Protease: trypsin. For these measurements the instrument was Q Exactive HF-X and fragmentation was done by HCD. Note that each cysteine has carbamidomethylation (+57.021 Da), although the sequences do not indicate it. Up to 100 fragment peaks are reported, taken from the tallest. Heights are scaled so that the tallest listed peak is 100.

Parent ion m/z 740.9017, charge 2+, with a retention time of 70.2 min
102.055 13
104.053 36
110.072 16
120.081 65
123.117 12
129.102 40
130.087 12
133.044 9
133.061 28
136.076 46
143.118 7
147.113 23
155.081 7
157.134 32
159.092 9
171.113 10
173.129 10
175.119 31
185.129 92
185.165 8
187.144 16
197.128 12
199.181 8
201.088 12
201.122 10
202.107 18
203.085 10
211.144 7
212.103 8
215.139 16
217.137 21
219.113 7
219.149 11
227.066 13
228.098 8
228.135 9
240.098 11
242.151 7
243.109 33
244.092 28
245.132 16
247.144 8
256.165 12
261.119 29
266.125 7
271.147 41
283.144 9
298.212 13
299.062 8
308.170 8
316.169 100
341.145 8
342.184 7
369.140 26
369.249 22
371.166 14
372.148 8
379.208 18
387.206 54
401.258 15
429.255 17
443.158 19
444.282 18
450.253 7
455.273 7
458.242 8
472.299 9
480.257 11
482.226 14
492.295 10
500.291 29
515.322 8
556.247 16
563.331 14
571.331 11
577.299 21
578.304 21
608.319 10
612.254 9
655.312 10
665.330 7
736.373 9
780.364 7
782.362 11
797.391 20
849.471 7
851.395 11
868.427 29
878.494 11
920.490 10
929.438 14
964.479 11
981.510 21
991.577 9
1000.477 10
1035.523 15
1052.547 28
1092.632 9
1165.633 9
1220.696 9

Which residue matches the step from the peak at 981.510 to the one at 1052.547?
The gap equals 71.037 and corresponds to alanine (A), which has a residue mass of 71.037.

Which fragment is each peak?
M immonium = 104.053; H immonium = 110.072; y1 = 133.061; a2 = 157.134; b2 = 185.129; internal-IAG = 242.151; y2-H2O = 243.109; y2-NH3 = 244.092; internal-AIA = 256.165; y2 = 261.119; internal-AGH = 266.125; internal-LAI = 298.212; internal-GHL = 308.170; b3 = 316.169; internal-LAIA = 369.249; y3-H2O = 371.166; y3-NH3 = 372.148; internal-IAGH = 379.208; internal-AMLA = 387.206; a4 = 401.258; b4 = 429.255; a5 = 472.299; internal-HLTQ = 480.257; b5 = 500.291; y7-NH3 = 780.364; y7 = 797.391; y8-NH3 = 851.395; y8 = 868.427; b9 = 878.494; y9-NH3 = 964.479; y9 = 981.510; b10 = 991.577; y10-NH3 = 1035.523; y10 = 1052.547; b11 = 1092.632; y11 = 1165.633

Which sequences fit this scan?
IAMLAIAGHLTQQN
Certainty: confident, 99%

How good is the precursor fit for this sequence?
Computed m/z 740.9007, giving +1.4 ppm error.

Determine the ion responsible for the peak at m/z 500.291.
m/z 500.291 is labelled b5, which refers to the first 5 residues (IAMLA), charge 1+.

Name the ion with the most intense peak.
m/z 316.169 is labelled b3, which refers to the first 3 residues (IAM), charge 1+.